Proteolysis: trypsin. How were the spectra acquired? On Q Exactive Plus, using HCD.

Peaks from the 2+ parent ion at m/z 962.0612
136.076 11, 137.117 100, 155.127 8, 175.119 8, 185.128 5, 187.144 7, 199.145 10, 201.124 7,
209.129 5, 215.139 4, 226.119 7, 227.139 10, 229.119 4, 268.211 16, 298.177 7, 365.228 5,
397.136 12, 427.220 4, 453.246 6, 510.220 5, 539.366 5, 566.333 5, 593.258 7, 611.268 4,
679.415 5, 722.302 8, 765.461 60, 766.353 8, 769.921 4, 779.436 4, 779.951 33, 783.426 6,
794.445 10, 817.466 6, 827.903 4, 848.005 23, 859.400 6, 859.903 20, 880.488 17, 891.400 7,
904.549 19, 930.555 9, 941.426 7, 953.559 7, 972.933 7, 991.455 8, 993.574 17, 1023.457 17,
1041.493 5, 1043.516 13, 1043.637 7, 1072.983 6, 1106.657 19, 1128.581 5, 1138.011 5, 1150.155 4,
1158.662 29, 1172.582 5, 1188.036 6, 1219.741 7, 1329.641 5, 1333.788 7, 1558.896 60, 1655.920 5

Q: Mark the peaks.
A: y1-H2O at 137.12, y14 at 1558.90, y7 at 765.46, y14²⁺ at 779.95, b10 at 1158.66, y15²⁺ at 848.01, y16²⁺ at 904.55, y10 at 1106.66, y9 at 993.57, y8 at 880.49, y2 at 268.21, b8 at 930.56, y1 at 155.13, a2 at 201.12, int(PQ) at 226.12, y11 at 1219.74, y12 at 1333.79, b9 at 1043.64, int(PQNL) at 453.25, b7 at 817.47, y5 at 539.37, int(PQNLL) at 566.33, b15 at 1655.92, int(PQNLLL) at 679.42, b3 at 365.23, b2 at 229.12, b14-H2O²⁺ at 769.92

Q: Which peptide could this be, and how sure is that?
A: DIK(+8.01)PQNLLLDPETAVLK(+8.01) (prob. 99%)

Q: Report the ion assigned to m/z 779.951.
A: m/z 779.951 = y14²⁺; the last 14 residues (PQNLLLDPETAVLK), charge 2+.

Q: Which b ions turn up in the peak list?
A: b2, b3, b7, b8, b9, b10 and b15.

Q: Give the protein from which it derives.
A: Protein kinase shaggy (sgg, P18431), residues 179 to 195 (other genes whose proteins hold it: 2).